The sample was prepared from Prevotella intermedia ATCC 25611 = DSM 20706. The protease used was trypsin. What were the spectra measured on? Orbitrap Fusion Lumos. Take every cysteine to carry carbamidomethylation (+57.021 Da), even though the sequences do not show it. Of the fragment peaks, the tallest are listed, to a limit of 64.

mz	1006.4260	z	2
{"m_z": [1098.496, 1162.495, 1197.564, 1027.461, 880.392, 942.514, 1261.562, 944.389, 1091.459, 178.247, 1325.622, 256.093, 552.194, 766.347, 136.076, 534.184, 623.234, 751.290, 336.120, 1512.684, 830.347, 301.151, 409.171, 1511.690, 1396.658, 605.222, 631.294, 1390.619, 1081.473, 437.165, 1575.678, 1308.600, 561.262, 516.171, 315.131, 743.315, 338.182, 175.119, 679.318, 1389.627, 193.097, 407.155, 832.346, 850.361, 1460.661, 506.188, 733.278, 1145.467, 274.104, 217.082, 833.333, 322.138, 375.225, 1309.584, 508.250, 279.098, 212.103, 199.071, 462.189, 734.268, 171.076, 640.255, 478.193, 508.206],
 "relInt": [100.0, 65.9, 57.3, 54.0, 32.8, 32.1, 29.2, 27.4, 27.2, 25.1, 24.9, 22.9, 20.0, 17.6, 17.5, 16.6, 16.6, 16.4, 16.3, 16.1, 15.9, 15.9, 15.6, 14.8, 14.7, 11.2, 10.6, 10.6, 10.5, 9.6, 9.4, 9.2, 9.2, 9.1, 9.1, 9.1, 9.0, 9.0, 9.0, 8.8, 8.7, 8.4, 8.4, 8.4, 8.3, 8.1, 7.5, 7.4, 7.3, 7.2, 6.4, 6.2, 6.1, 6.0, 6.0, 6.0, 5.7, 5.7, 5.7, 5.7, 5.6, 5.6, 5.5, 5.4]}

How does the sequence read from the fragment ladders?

The precursor ion at m/z 1006.4260 carries charge 2+, so its neutral mass is 2010.837 Da.

y series, C-terminal residue first, counted from water plus a proton (19.018):
y1 175.119: +156.101 = R
y2 338.182: +163.063 = Y
y? 743.315: +405.133 = residues not identified by this step
y? 830.347: +87.032 = S
y? 944.389: +114.042 = N
y? 1091.459: +147.070 = F
y? 1162.495: +71.036 = A
y? 1261.562: +99.067 = V
y? 1389.627: +128.065 = Q
y? 1460.661: +71.034 = A
y? 1575.678: +115.017 = D
Remaining mass between the last y ion and MH+: 436.17 = residues not identified by this step

b ladder (N-terminus first), start = proton (1.007):
b2 217.082: +216.075 = possibly D + T, or E + S (order not shown)
b3 274.104: +57.022 = G
b4 437.165: +163.061 = Y
b5 552.194: +115.029 = D
b6 623.234: +71.040 = A
b7 751.290: +128.056 = Q
b8 850.361: +99.071 = V

So far the sequence reads {216.075}GYDAQVAFNS{405.133}YR, with masses in place of the unread parts.

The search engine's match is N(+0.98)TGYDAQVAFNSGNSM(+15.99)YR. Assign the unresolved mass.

216.075 = N(+0.98)T (calculated 216.075)
405.133 = GNSM(+15.99) (calculated 405.132)
Whole peptide: calculated 2010.838 Da, measured 2010.837.

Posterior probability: 0.99
Matched peaks:
175.119: y1
338.182: y2
743.315: y6
830.347: y7
944.389: y8
1091.459: y9
1162.495: y10
1261.562: y11
1389.627: y12
1460.661: y13
1575.678: y14
217.082: b2
274.104: b3
437.165: b4
552.194: b5
623.234: b6
751.290: b7
850.361: b8
508.250: y4-CH4SO
679.318: y6-CH4SO
766.347: y7-CH4SO
880.392: y8-CH4SO
1027.461: y9-CH4SO
1098.496: y10-CH4SO
1145.467: y10-NH3
1197.564: y11-CH4SO
1325.622: y12-CH4SO
1396.658: y13-CH4SO
1511.690: y14-CH4SO
199.071: b2-H2O
256.093: b3-H2O
534.184: b5-H2O
605.222: b6-H2O
733.278: b7-H2O
734.268: b7-NH3
832.346: b8-H2O
833.333: b8-NH3
409.171: a4
279.098: int(YD)
315.131: int(DAQ)
322.138: int(TGY)
336.120: int(GYD)
407.155: int(GYDA)
478.193: int(YDAQ)
136.076: imm(Y)
1390.619: y12 iso1
1512.684: y14-CH4SO iso1